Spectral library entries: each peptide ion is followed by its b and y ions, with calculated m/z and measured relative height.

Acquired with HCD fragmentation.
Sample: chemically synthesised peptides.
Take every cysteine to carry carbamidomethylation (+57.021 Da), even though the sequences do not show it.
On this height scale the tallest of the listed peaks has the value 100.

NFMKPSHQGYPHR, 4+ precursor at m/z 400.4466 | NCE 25
peak 137.082 1 y(3) 3+
peak 175.119 14 y(1)
peak 205.119 14 y(3) 2+
peak 262.119 6 b(2)
peak 286.651 1 y(4) 2+
peak 298.816 3 y(7) 3+
peak 312.178 11 y(2)
peak 315.161 2 y(5) 2+
peak 327.827 1 y(8) 3+
peak 343.164 1 b(9) 3+
peak 360.177 20 y(9) 3+
peak 379.191 6 y(6) 2+
peak 393.159 3 b(3)
peak 402.876 12 y(10) 3+
peak 409.231 52 y(3)
peak 421.703 1 b(7) 2+
peak 429.869 3 b(11) 3+
peak 446.556 16 y(11) 3+
peak 447.720 18 y(7) 2+
peak 485.732 1 b(8) 2+
peak 491.236 10 y(8) 2+
peak 495.579 26 y(12) 3+
peak 514.243 3 b(9) 2+
peak 539.763 100 y(9) 2+
peak 572.294 5 y(4)
peak 603.810 25 y(10) 2+
peak 629.315 28 y(5)
peak 644.301 3 b(11) 2+
peak 669.330 6 y(11) 2+
peak 757.374 12 y(6)
peak 894.433 2 y(7)
peak 981.465 2 y(8)
peak 1078.518 2 y(9)

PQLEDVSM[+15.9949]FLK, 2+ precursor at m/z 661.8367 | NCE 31
peak 147.113 27 y(1)
peak 226.119 100 b(2)
peak 260.197 9 y(2)
peak 339.203 20 b(3)
peak 407.265 5 y(3)
peak 468.245 9 b(4)
peak 554.301 5 y(4)
peak 583.272 8 b(5)
peak 613.310 4 y(10) 2+
peak 641.333 20 y(5)
peak 682.341 5 b(6)
peak 740.401 13 y(6)
peak 769.373 5 b(7)
peak 855.428 18 y(7)
peak 984.471 23 y(8)
peak 1097.555 44 y(9)
peak 1225.613 7 y(10)

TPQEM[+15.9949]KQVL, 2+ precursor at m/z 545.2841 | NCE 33
peak 132.102 56 y(1)
peak 199.108 55 b(2)
peak 231.170 61 y(2)
peak 327.166 14 b(3)
peak 359.229 9 y(3)
peak 430.203 55 b(7) 2+
peak 456.209 17 b(4)
peak 479.737 31 b(8) 2+
peak 487.324 17 y(4)
peak 494.760 100 y(8) 2+
peak 603.244 30 b(5)
peak 634.359 14 y(5)
peak 731.339 68 b(6)
peak 763.402 21 y(6)
peak 859.398 52 b(7)
peak 891.460 16 y(7)
peak 958.466 12 b(8)

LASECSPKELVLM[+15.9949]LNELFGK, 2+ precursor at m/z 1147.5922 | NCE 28
peak 204.134 14 y(2)
peak 351.203 100 y(3)
peak 464.287 46 y(4)
peak 648.266 11 b(6)
peak 707.372 40 y(6)
peak 737.868 9 b(13) 2+
peak 820.456 29 y(7)
peak 867.479 13 y(15) 2+
peak 873.413 14 b(8)
peak 915.952 74 b(16) 2+
peak 947.494 50 y(16) 2+
peak 967.492 32 y(8)
peak 1002.456 36 b(9)
peak 1055.532 60 y(18) 2+
peak 1080.576 69 y(9)
peak 1091.050 11 y(19) 2+
peak 1179.644 16 y(10)
peak 1214.609 60 b(11)
peak 1327.693 37 b(12)
peak 1421.771 10 y(12)
peak 1646.919 14 y(14)

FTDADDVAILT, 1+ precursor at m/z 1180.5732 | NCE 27
peak 233.150 3 y(2)
peak 249.123 6 b(2)
peak 364.150 8 b(3)
peak 435.187 12 b(4)
peak 550.214 30 b(5)
peak 665.241 47 b(6)
peak 764.310 45 b(7)
peak 835.347 100 b(8)
peak 948.431 67 b(9)
peak 1033.505 4 y(10)
peak 1061.515 14 b(10)

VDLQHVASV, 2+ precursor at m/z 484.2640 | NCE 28
peak 118.086 51 y(1)
peak 205.118 100 y(2)
peak 215.103 64 b(2)
peak 276.155 7 y(3)
peak 328.187 5 b(3)
peak 346.690 6 b(6) 2+
peak 377.216 10 y(7) 2+
peak 382.208 7 b(7) 2+
peak 425.725 6 b(8) 2+
peak 512.283 32 y(5)
peak 593.304 65 b(5)
peak 640.341 20 y(6)
peak 692.373 54 b(6)
peak 753.425 58 y(7)
peak 763.410 69 b(7)
peak 850.442 44 b(8)
peak 868.452 85 y(8)

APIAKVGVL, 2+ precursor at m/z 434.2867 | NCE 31
peak 132.102 21 y(1)
peak 169.097 42 b(2)
peak 231.170 5 y(2)
peak 282.181 13 b(3)
peak 288.192 1 y(3)
peak 350.242 1 y(7) 2+
peak 353.218 4 b(4)
peak 368.739 1 b(8) 2+
peak 387.260 8 y(4)
peak 398.768 94 y(8) 2+
peak 481.313 1 b(5)
peak 515.355 22 y(5)
peak 580.382 2 b(6)
peak 586.392 100 y(6)
peak 637.403 6 b(7)
peak 699.476 54 y(7)
peak 736.472 3 b(8)
peak 796.529 6 y(8)

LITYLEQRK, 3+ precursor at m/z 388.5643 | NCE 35
peak 147.113 17 y(1)
peak 216.140 2 y(3) 2+
peak 227.175 9 b(2)
peak 280.661 3 y(4) 2+
peak 303.214 4 y(2)
peak 328.223 1 b(3)
peak 337.203 20 y(5) 2+
peak 418.735 24 y(6) 2+
peak 431.272 36 y(3)
peak 469.259 27 y(7) 2+
peak 525.801 3 y(8) 2+
peak 560.315 58 y(4)
peak 673.399 100 y(5)
peak 836.462 27 y(6)
peak 937.510 12 y(7)

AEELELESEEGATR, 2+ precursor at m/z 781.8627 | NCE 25
peak 175.119 6 y(1)
peak 201.087 33 b(2)
peak 276.167 11 y(2)
peak 330.130 55 b(3)
peak 347.204 4 y(3)
peak 404.225 21 y(4)
peak 443.214 30 b(4)
peak 533.268 20 y(5)
peak 560.759 1 y(10) 2+
peak 572.256 36 b(5)
peak 617.302 5 y(11) 2+
peak 662.310 19 y(6)
peak 681.823 7 y(12) 2+
peak 685.340 28 b(6)
peak 749.342 81 y(7)
peak 814.383 16 b(7)
peak 878.385 100 y(8)
peak 901.415 4 b(8)
peak 991.469 99 y(9)
peak 1030.458 2 b(9)
peak 1120.512 71 y(10)
peak 1159.500 2 b(10)
peak 1233.596 26 y(11)
peak 1362.638 9 y(12)

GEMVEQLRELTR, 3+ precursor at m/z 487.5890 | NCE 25
peak 175.119 1 y(1)
peak 187.071 17 b(2)
peak 276.167 1 y(2)
peak 318.112 5 b(3)
peak 337.701 1 y(5) 2+
peak 389.251 1 y(3)
peak 394.243 2 y(6) 2+
peak 417.180 1 b(4)
peak 458.272 5 y(7) 2+
peak 518.293 1 y(4)
peak 522.793 43 y(8) 2+
peak 546.223 1 b(5)
peak 572.328 58 y(9) 2+
peak 637.848 100 y(10) 2+

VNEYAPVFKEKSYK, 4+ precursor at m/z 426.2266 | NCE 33
peak 147.113 40 y(1)
peak 199.108 1 y(3) 2+
peak 214.119 49 b(2)
peak 310.176 17 y(2)
peak 310.508 1 y(7) 3+
peak 343.161 65 b(3)
peak 375.882 53 y(9) 3+
peak 391.724 15 y(6) 2+
peak 397.208 23 y(3)
peak 399.561 3 y(10) 3+
peak 465.258 58 y(7) 2+
peak 506.225 13 b(4)
peak 514.792 33 y(8) 2+
peak 525.303 16 y(4)
peak 563.319 100 y(9) 2+
peak 577.262 5 b(5)
peak 598.837 27 y(10) 2+
peak 654.346 26 y(5)
peak 674.314 1 b(6)
peak 680.369 4 y(11) 2+
peak 782.441 22 y(6)
peak 929.509 40 y(7)
peak 1028.578 9 y(8)
peak 1125.630 4 y(9)

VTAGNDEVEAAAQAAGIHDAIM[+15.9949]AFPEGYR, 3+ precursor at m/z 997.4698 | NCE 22
peak 175.119 3 y(1)
peak 201.123 30 b(2)
peak 272.160 3 b(3)
peak 329.182 9 b(4)
peak 395.204 6 y(3)
peak 443.225 15 b(5)
peak 558.252 20 b(6)
peak 621.299 27 y(5)
peak 643.298 2 y(11) 2+
peak 687.294 18 b(7)
peak 711.827 10 y(12) 2+
peak 768.367 17 y(6)
peak 768.369 17 y(13) 2+
peak 786.363 19 b(8)
peak 796.880 26 y(14) 2+
peak 832.398 15 y(15) 2+
peak 839.405 5 y(7)
peak 853.411 2 b(18) 2+
peak 867.917 20 y(16) 2+
peak 910.924 2 b(19) 2+
peak 915.405 9 b(9)
peak 931.946 15 y(17) 2+
peak 946.443 3 b(20) 2+
peak 967.465 54 y(18) 2+
peak 986.440 24 y(8)
peak 986.443 24 b(10)
peak 1002.983 50 y(19) 2+
peak 1002.985 50 b(21) 2+
peak 1038.502 46 y(20) 2+
peak 1057.480 7 b(11)
peak 1099.524 2 y(9)
peak 1103.023 100 y(21) 2+
peak 1112.021 4 b(23) 2+
peak 1128.517 5 b(12)
peak 1152.557 58 y(22) 2+
peak 1170.561 3 y(10)
peak 1185.555 7 b(24) 2+
peak 1217.079 30 y(23) 2+
peak 1256.575 3 b(13)
peak 1274.592 30 y(24) 2+
peak 1285.588 4 y(11)
peak 1331.614 19 y(25) 2+
peak 1360.125 29 y(26) 2+
peak 1395.643 29 y(27) 2+
peak 1422.647 6 y(12)
peak 1446.167 3 y(28) 2+

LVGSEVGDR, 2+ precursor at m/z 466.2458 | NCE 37
peak 175.119 31 y(1)
peak 213.160 12 b(2)
peak 270.181 2 b(3)
peak 290.146 2 y(2)
peak 347.167 9 y(3)
peak 446.236 20 y(4)
peak 575.278 7 y(5)
peak 662.310 10 y(6)
peak 719.332 100 y(7)
peak 818.400 14 y(8)

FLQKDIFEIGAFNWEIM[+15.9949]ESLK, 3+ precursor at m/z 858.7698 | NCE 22
peak 147.113 17 y(1)
peak 260.197 12 y(2)
peak 261.160 10 b(2)
peak 347.229 18 y(3)
peak 389.218 10 b(3)
peak 446.750 3 b(7) 2+
peak 476.271 22 y(4)
peak 511.271 28 b(8) 2+
peak 517.313 3 b(4)
peak 526.260 23 y(8) 2+
peak 567.813 23 b(9) 2+
peak 583.282 26 y(9) 2+
peak 596.324 80 b(10) 2+
peak 623.307 44 y(5)
peak 631.843 72 b(11) 2+
peak 632.340 55 b(5)
peak 656.816 36 y(10) 2+
peak 692.334 12 y(11) 2+
peak 705.377 19 b(12) 2+
peak 720.845 23 y(12) 2+
peak 736.391 49 y(6)
peak 745.424 16 b(6)
peak 762.398 29 b(13) 2+
peak 777.387 21 y(13) 2+
peak 855.438 49 b(14) 2+
peak 865.434 100 y(7)
peak 892.493 15 b(7)
peak 915.443 4 y(15) 2+
peak 919.959 14 b(15) 2+
peak 976.501 6 b(16) 2+
peak 1021.535 58 b(8)
peak 1050.019 2 b(17) 2+
peak 1051.513 74 y(8)
peak 1093.546 3 y(18) 2+
peak 1114.540 5 b(18) 2+
peak 1134.619 46 b(9)
peak 1157.575 5 y(19) 2+
peak 1158.056 8 b(19) 2+
peak 1165.556 70 y(9)
peak 1191.641 12 b(10)
peak 1262.678 37 b(11)
peak 1312.624 36 y(10)
peak 1383.661 8 y(11)
peak 1409.746 13 b(12)
peak 1440.683 27 y(12)
peak 1523.789 10 b(13)